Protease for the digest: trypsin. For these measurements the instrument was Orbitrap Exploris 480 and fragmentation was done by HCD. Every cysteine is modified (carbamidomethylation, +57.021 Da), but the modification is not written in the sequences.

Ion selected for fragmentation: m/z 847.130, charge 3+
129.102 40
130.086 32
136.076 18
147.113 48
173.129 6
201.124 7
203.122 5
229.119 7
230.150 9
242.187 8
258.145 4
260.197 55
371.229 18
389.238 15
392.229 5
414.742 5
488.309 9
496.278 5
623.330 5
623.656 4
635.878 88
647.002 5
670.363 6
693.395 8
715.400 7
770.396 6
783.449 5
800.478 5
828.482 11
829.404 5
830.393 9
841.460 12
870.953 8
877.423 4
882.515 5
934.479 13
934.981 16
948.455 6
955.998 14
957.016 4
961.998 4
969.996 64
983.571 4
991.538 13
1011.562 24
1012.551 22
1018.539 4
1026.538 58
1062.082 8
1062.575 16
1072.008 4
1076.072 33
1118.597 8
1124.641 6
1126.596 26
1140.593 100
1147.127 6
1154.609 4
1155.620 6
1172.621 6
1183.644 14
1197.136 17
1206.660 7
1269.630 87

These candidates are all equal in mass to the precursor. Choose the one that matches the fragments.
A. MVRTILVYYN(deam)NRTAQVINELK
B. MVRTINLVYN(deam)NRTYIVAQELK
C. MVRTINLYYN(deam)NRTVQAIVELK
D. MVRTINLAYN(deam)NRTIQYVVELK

The answer is C. Matched b and y ions per candidate: 6 for A, 10 for B, 20 for C and 12 for D.

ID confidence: 0.99
Peaks accounted for: y1-H2O at 129.102, y1-NH3 at 130.086, Imm-Y at 136.076, y1 at 147.113, internal-TV-CO at 173.129, internal-TV at 201.124, a2 at 203.122, internal-VE at 229.119, y2-H2O at 242.187, y2 at 260.197, y3-H2O at 371.229, y3 at 389.238, b7 2+ at 414.742, y4 at 488.309, b8 2+ at 496.278, y11 2+ at 635.878, y12 2+ at 693.395, b6 at 715.400, b12 2+ at 770.396, a7 at 800.478, b7 at 828.482, precursor-NH3 3+ at 841.460, b15 2+ at 934.479, b15 2+ 13C at 934.981, b16 2+ at 969.996, y9-NH3 at 983.571, b8 at 991.538, b17 2+ at 1026.538, b18 2+ at 1076.072, b19 2+ at 1140.593, b9 at 1154.609, b9 13C at 1155.620, b20 2+ at 1197.136, b10 at 1269.630